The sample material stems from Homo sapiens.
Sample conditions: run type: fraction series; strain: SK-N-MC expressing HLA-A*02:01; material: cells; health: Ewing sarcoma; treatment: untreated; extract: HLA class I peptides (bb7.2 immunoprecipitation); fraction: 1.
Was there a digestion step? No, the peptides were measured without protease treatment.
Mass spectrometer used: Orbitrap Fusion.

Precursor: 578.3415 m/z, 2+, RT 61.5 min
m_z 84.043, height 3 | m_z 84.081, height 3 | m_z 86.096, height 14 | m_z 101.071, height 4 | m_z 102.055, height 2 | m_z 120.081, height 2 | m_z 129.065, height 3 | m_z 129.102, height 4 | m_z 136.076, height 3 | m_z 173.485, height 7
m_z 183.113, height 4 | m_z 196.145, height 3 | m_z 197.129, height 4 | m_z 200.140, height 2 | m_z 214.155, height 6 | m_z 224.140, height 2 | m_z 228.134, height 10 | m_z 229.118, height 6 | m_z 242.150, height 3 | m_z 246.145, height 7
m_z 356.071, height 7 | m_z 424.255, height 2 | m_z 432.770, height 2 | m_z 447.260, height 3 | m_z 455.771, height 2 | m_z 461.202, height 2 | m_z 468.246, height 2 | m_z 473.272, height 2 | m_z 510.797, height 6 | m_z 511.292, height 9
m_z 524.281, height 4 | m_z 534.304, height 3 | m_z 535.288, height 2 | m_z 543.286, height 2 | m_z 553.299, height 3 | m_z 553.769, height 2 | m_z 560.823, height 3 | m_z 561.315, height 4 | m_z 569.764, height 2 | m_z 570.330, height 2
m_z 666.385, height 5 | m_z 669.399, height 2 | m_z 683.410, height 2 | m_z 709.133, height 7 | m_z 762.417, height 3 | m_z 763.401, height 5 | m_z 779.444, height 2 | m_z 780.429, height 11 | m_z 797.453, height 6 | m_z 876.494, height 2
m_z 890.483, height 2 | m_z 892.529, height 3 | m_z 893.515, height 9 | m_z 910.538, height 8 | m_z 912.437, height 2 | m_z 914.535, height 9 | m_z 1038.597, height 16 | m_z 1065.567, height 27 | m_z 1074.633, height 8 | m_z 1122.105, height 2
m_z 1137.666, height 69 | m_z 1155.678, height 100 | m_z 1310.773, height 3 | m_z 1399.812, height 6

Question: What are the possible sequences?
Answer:
1. QIAKELNIQV (confident, 99%)

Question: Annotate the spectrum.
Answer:
- 246.145: y2
- 473.272: y4
- 914.535: y8
- 242.150: b2
- 570.330: b5
- 683.410: b6
- 797.453: b7
- 910.538: b8
- 455.771: b8^2
- 1038.597: b9
- 228.134: y2-H2O
- 229.118: y2-NH3
- 224.140: b2-H2O
- 424.255: b4-NH3
- 553.299: b5-NH3
- 666.385: b6-NH3
- 779.444: b7-H2O
- 780.429: b7-NH3
- 892.529: b8-H2O
- 893.515: b8-NH3
- 447.260: b8-NH3^2
- 510.797: b9-H2O^2
- 511.292: b9-NH3^2
- 101.071: a1
- 214.155: a2
- 1155.678: prec
- 84.081: imm(K-NH3)
- 86.096: imm(L/I)
- 102.055: imm(E)